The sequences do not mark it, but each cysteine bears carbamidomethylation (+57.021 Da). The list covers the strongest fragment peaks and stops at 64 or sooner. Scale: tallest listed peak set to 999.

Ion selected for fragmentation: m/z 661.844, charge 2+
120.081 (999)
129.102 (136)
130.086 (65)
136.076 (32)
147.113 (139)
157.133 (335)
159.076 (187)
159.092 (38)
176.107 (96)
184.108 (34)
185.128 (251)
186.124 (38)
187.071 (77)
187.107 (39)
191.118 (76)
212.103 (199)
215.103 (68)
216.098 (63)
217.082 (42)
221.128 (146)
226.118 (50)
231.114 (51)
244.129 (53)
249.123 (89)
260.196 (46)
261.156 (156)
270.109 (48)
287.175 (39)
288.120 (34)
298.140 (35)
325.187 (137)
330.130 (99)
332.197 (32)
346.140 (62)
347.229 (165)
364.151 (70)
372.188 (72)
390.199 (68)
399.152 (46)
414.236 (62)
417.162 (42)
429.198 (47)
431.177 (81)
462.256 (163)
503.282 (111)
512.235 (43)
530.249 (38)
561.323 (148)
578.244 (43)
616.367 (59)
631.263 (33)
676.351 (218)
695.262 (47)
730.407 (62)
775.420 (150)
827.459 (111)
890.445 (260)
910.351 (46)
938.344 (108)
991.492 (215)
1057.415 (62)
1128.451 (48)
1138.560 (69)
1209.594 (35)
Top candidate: LAFTDVDVDSIK - 99%
Modified residues: none | Elemental formula: C59H95N13O21 | Calculated monoisotopic mass: 1321.6765 Da | Share of listed intensity explained: 63% | Cleavages seen: 11 of 11 | From protein: Fibronectin (FN1, P02751) | Residues: 1729-1740 | Measured neutral mass: 1321.673 Da | Specificity: one end was not made by the enzyme | Residues whose order the peaks leave open: none
Peak identities:
120.081  immonium F
129.102  y1-18
130.086  y1-17
147.113  y1
157.133  a2
185.128  b2
187.107  internal DV-28
215.103  internal DV
217.082  internal TD
221.128  internal FT-28
231.114  internal FT-18
249.123  internal FT
260.196  y2
330.130  internal DVD
332.197  b3
346.140  internal FTD-18
347.229  y3
364.151  internal FTD
417.162  internal DVDS
429.198  internal DVDV
431.177  internal TDVD
462.256  y4
561.323  y5
676.351  y6
775.420  y7
890.445  y8
991.492  y9
1138.560  y10
1209.594  y11

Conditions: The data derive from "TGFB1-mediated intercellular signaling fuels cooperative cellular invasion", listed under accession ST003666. Organism(s): Homo sapiens. Enzyme used for proteolysis: trypsin. The spectra come from Thermo Orbitrap Fusion Lumos Tribrid, and fragmentation was by HCD.